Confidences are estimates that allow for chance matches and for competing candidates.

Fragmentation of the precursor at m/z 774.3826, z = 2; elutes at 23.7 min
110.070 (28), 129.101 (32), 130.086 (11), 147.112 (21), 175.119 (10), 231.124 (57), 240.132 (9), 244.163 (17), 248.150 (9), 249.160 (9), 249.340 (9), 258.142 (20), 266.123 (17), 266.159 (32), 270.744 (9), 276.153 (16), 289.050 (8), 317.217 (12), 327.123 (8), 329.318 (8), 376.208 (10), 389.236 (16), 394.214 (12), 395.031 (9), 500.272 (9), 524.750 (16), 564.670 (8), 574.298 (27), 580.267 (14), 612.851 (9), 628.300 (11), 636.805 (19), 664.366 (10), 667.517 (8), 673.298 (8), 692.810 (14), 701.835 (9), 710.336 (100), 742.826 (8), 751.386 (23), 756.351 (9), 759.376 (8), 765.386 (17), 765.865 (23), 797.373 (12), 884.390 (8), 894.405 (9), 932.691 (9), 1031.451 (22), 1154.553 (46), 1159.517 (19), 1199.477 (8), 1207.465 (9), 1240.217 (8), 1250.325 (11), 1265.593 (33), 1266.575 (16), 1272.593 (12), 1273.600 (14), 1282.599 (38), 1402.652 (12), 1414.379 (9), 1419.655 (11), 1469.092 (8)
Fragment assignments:
* 110.070 = imm H
* 129.101 = y1-H2O+
* 130.086 = y1-NH3+
* 147.112 = y1+
* 248.150 = b2-H2O+
* 258.142 = y2-H2O+
* 266.123 = internal-HQ
* 266.159 = b2+
* 276.153 = y2+
* 376.208 = y6++
* 389.236 = y3+
* 394.214 = b3+
* 500.272 = y4-NH3+
* 580.267 = b10++
* 628.300 = b11-NH3++
* 636.805 = b11++
* 664.366 = y5+
* 692.810 = b12-NH3++
* 701.835 = y12-NH3++
* 710.336 = y12++
* 751.386 = y6+
* 765.386 = parent-H2O++
* 765.865 = parent-NH3++
* 797.373 = b7+
* 884.390 = b8+
* 1031.451 = b9+
* 1154.553 = y10+
* 1159.517 = b10+
* 1265.593 = y11-NH3+
* 1272.593 = b11+
* 1273.600 = b11+ 13C
* 1282.599 = y11+
* 1402.652 = y12-NH3+
* 1419.655 = y12+
Proposed peptides: {"KHQGC(+57.02)SVSFQLEK": "very high"}
PTMs: carbamidomethylation on C5 | Precursor mass error: -3.6 ppm | Intensity explained: 66% | Measured neutral mass: 1546.751 Da | Order not fixed by the main ion series: G4-V7

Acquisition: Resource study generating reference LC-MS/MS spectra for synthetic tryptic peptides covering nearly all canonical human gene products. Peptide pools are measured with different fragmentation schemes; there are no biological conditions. The sample: run type: standard. Acquired with HCD fragmentation. The sample consists of synthetic peptides.